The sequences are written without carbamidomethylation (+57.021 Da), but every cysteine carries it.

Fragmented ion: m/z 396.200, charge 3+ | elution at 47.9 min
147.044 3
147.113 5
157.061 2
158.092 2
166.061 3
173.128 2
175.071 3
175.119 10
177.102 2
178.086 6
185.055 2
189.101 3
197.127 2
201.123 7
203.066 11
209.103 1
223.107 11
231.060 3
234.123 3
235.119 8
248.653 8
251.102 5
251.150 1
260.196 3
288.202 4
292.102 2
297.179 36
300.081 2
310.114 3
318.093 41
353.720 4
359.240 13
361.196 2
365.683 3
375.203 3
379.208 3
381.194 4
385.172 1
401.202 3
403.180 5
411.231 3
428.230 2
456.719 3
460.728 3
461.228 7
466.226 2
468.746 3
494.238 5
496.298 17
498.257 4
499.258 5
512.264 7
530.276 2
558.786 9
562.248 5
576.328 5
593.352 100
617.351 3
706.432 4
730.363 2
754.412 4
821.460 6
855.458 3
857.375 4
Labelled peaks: [(175.12, "y1 +R"), (288.20, "y2 +L"), (359.24, "y3 +A"), (496.30, "y4 +H"), (248.65, "y4(2+)"), (593.35, "y5 +P"), (297.18, "y5(2+)"), (706.43, "y6 +I"), (353.72, "y6(2+)"), (821.46, "y7 +D"), (411.23, "y7(2+)"), (468.75, "y8(2+) +D"), (512.26, "y9(2+) +S"), (251.10, "b2 +YS"), (158.09, "y1-17"), (576.33, "y5-17"), (223.11, "a2"), (175.07, "int(SD-28)"), (185.06, "int(SD-18)"), (203.07, "int(SD)"), (209.10, "int(HA)"), (231.06, "int(DD)"), (235.12, "int(PH)"), (300.08, "int(SDD-18)"), (318.09, "int(SDD)")]
Peptide call: YSDDIPHALR (0.99)
Modifications: none
Elemental formula: C52H79N15O17
Calculated monoisotopic mass: 1185.5778 Da
Bond coverage: 9 of 9
Protein match: Eukaryotic translation initiation factor 3 subunit E (EIF3E, P60228)
Order taken from the database: none

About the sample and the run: organism=Homo sapiens. Recorded for this sample: strain: NB4; material: cells; medium: RPMI-1640; method: label-free nanoLC-MS/MS, Q Exactive, Top10 HCD. Spectra were acquired by HCD fragmentation.